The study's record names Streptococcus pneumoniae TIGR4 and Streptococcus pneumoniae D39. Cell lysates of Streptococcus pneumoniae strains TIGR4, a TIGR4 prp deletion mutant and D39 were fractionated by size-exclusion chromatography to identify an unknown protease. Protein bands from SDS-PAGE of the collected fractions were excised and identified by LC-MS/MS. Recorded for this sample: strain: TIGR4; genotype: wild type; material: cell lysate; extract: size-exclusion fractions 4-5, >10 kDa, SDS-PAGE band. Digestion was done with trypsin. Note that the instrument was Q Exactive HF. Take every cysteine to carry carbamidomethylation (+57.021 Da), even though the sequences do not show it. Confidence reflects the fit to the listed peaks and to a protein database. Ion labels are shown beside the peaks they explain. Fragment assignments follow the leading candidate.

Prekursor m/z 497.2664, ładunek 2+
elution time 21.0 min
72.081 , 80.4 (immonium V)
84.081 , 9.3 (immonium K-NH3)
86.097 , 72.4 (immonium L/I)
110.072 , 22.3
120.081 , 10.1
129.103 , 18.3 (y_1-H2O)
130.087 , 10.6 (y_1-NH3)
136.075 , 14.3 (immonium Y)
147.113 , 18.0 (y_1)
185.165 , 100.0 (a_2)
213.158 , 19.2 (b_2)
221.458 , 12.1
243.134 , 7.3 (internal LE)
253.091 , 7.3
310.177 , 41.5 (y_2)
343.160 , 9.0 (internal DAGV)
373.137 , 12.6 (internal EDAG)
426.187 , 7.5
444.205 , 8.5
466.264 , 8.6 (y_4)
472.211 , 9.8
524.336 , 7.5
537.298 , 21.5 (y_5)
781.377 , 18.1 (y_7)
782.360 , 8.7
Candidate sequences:
* VLEDAGVYK, 0.99
PTMs: none
Theoretical neutral mass: 992.5179 Da
Intensity explained: 83%
Order not shown by the fragments: V1-L2, E3-D4, G6-V7